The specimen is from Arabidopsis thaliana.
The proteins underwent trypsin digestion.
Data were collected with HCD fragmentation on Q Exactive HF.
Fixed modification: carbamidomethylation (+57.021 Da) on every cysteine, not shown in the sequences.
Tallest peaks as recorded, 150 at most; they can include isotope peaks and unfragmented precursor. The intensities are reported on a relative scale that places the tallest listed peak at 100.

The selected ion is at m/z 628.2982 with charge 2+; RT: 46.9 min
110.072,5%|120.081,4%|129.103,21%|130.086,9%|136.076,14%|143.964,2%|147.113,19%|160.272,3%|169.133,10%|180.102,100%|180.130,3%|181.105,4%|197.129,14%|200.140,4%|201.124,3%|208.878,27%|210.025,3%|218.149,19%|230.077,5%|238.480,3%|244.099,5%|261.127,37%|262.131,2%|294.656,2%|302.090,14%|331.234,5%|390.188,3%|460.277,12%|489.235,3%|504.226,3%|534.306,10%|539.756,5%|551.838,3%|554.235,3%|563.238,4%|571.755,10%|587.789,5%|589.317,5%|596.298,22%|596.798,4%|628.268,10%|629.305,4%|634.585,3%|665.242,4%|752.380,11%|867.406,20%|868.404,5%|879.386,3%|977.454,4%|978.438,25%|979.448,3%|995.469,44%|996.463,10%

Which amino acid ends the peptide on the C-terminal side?
Residue: lysine (K).

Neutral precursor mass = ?
1254.582 Da [(m/z − 1.00728) × 2].

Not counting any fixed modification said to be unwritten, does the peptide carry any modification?
Yes. Present: oxidation on M2.

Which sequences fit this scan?
LM[Oxidation]QDYEEIAK (confidence 99%)

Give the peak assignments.
y1+ = 147.113, y2+ = 218.149, y3+ = 331.234, y4+ = 460.277, y5+ = 589.317, y6+ = 752.380, y7+ = 867.406, y8+ = 995.469, y9++ = 571.755, b2+ = 261.127, y1-H2O+ = 129.103, y1-NH3+ = 130.086, y2-H2O+ = 200.140, y2-NH3+ = 201.124, y8-H2O+ = 977.454, y8-NH3+ = 978.438, y8-H2O++ = 489.235, y9-CH4SO++ = 539.756, y9-NH3++ = 563.238, b2-CH4SO+ = 197.129, precursor-CH4SO++ = 596.298, Imm-Y = 136.076, b2+ isotope = 262.131, precursor-CH4SO++ isotope = 596.798, y7+ isotope = 868.404, y8-NH3+ isotope = 979.448

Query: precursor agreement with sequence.
The error is +1.3 ppm, given a calculated m/z of 628.2974.